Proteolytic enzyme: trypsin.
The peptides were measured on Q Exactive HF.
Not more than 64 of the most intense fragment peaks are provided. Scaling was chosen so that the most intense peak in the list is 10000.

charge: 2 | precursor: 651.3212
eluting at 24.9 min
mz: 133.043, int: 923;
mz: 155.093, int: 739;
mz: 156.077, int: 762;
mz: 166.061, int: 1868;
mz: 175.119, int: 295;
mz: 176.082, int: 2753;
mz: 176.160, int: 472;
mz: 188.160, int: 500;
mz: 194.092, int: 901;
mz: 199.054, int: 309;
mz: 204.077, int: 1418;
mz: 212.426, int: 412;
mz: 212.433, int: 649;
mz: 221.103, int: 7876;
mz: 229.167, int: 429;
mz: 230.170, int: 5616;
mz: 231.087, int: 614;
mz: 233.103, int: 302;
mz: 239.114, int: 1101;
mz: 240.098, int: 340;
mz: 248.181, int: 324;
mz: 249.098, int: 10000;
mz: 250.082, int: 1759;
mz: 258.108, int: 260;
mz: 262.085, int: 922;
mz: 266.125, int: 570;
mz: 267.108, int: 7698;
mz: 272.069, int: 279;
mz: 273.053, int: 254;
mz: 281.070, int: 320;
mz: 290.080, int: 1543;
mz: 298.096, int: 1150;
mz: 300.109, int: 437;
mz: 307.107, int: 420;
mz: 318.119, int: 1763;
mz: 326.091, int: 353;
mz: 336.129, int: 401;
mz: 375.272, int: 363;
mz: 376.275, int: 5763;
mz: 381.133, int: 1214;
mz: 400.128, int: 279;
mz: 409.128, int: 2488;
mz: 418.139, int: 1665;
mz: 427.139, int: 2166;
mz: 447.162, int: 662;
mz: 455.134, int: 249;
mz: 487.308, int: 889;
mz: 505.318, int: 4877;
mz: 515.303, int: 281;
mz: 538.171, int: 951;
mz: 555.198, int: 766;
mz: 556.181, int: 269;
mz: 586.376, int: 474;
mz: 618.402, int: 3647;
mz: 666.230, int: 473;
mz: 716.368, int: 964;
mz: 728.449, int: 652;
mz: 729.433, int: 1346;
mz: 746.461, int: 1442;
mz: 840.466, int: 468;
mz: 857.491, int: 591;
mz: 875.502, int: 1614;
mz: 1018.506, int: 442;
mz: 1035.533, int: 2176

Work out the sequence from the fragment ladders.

The precursor at m/z 651.3212 with charge 2+ has a neutral mass of 1300.628 Da.

The y series is read from the C-terminus and starts from water plus a proton (19.018):
y1 376.275: +357.257 = K(+229.16)
y2 505.318: +129.043 = E
y3 618.402: +113.084 = L/I
y4 746.461: +128.059 = Q
y5 875.502: +129.041 = E
y6 1035.533: +160.031 = C(+57.02)
Subtract the last y ion from the whole peptide (MH+): 266.10 = a gap (could be E + H, in either order)

b ladder, read from the N-terminal end, beginning with a proton (1.007):
b2 267.108: +266.101 = a gap (could be E + H, in either order)
b3 427.139: +160.031 = C(+57.02)
b4 556.181: +129.042 = E

Together the steps give [gap 266.101]C[Carbamidomethyl]EQLEK[TMT6plex], with each open stretch written as its mass. I and L are not distinguished.

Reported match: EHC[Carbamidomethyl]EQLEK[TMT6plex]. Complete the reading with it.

Gap 266.101 -> EH (266.102)
Its calculated mass is 1300.628 Da, and the precursor gives 1300.628.

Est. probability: 99%
Peak annotations:
* 133.043 = Imm-C(cam)
* 230.170 = whole tag
* 239.114 = a2
* 240.098 = internal EQ-H2O
* 249.098 = b2-H2O
* 258.108 = internal EQ
* 262.085 = internal C[Carbamidomethyl]E-CO
* 267.108 = b2
* 272.069 = internal C[Carbamidomethyl]E-H2O
* 290.080 = internal C[Carbamidomethyl]E
* 298.096 = internal HC[Carbamidomethyl]
* 376.275 = y1
* 400.128 = internal C[Carbamidomethyl]EQ-H2O
* 409.128 = b3-H2O
* 418.139 = internal C[Carbamidomethyl]EQ
* 427.139 = b3
* 487.308 = y2-H2O
* 505.318 = y2
* 538.171 = b4-H2O
* 555.198 = internal HC[Carbamidomethyl]EQ
* 556.181 = b4
* 618.402 = y3
* 666.230 = b5-H2O
* 728.449 = y4-H2O
* 729.433 = y4-NH3
* 746.461 = y4
* 857.491 = y5-H2O
* 875.502 = y5
* 1018.506 = y6-NH3
* 1035.533 = y6